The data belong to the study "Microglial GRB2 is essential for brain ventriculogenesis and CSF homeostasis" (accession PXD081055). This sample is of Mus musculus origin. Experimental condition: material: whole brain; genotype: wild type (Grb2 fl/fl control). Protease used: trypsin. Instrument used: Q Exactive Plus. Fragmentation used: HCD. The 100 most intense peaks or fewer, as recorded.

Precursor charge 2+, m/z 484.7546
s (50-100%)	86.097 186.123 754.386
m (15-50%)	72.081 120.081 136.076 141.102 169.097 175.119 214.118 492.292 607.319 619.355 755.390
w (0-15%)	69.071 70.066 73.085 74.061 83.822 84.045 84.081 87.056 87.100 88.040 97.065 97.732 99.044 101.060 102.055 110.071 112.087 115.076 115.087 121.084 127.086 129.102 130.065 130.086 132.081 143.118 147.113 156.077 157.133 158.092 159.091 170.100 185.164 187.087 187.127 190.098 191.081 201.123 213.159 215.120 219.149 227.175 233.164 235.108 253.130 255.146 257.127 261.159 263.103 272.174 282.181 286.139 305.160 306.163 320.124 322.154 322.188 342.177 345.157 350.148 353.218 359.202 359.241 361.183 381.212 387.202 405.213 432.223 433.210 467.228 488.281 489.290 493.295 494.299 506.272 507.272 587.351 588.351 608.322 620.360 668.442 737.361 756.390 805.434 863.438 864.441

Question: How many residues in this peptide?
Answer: A total of 7 residues.

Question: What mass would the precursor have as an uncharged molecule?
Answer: 967.495 Da, where the mass equals 2 times (m/z − 1.00728).

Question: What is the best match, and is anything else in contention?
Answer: YWLFSPR
Chance of being right: 0.95

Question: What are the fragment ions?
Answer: [(175.119, "y1 +R"), (272.174, "y2 +P"), (359.202, "y3 +S"), (506.272, "y4 +F"), (619.355, "y5 +L"), (805.434, "y6 +W"), (350.148, "b2 +YW"), (158.092, "y1-NH3"), (255.146, "y2-NH3"), (342.177, "y3-NH3"), (322.154, "a2"), (70.066, "immonium P"), (86.097, "immonium L/I"), (112.087, "immonium R-NH3"), (120.081, "immonium F"), (136.076, "immonium Y"), (159.091, "immonium W"), (87.100, "immonium L/I iso1"), (121.084, "immonium F iso1"), (507.272, "y4 iso1"), (620.360, "y5 iso1")]

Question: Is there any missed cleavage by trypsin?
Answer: None.

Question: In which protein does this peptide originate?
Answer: Isoform 2 of Phosphatidylinositol 4-phosphate 5-kinase type-1 gamma (Pip5k1c, O70161-2), residues 581 to 587.